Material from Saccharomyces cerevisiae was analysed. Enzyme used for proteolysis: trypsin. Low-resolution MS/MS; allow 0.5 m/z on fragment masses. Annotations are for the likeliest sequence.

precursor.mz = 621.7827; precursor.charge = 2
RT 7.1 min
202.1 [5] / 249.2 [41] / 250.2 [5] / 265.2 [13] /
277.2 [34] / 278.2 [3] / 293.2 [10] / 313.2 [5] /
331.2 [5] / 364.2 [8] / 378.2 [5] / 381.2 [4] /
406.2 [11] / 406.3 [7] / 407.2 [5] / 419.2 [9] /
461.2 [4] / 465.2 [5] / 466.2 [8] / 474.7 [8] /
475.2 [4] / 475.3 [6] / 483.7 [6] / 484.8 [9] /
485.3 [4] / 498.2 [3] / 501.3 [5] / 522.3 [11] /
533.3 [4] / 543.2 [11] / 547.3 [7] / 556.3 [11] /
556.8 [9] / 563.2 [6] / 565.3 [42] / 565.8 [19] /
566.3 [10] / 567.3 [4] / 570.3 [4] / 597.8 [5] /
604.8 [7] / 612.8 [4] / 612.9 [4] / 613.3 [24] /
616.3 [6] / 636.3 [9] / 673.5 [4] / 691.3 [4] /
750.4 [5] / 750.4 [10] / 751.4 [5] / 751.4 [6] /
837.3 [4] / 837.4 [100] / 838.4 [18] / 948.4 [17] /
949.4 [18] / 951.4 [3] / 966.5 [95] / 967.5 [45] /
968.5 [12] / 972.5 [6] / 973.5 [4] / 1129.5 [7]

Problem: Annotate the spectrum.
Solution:
636.3  y_5
750.4  y_6 +N
837.4  y_7 +S
419.2  y_7(2+)
966.5  y_8 +E
483.7  y_8(2+)
1129.5  y_9 +Y
565.3  y_9(2+)
277.2  b_2 +LY
948.4  y_8-H2O
949.4  y_8-NH3
474.7  y_8-H2O(2+)
556.3  y_9-H2O(2+)
475.3  b_4-H2O
951.4  b_8-NH3
249.2  a_2
378.2  a_3
465.2  a_4
406.2  b_3 or y_3
612.8  precursor-H2O(2+)
751.4  y_6 iso1
838.4  y_7 iso1
967.5  y_8 iso1

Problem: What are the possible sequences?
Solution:
* LYESNDDMKK (probable)

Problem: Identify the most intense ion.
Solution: The ion y_7 gives the peak at m/z 837.4; it corresponds to the last 7 residues (SNDDMKK), charge 1+.